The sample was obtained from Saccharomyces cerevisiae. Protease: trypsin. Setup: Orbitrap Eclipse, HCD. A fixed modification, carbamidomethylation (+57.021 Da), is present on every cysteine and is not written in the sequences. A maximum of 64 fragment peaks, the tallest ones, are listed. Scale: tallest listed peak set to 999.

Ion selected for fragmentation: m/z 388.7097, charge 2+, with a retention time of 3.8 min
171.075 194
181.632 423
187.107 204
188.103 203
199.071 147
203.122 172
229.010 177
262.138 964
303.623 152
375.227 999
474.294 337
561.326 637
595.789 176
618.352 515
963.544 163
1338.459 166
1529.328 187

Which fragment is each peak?
int SV 187.107
a2 188.103
b2-NH3 199.071
y2 262.138
y3 375.227
y4 474.294
y5 561.326

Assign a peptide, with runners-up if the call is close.
NTSVIDK (very strong, 99%)

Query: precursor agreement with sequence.
Theory gives m/z 388.7111; the error is then -3.5 ppm.

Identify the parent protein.
ATP synthase subunit d, mitochondrial (ATP7, P30902), residues 65 to 71.

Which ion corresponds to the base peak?
m/z: 375.227 | Ion: y3 | Description: the last 3 residues (IDK), charge 1+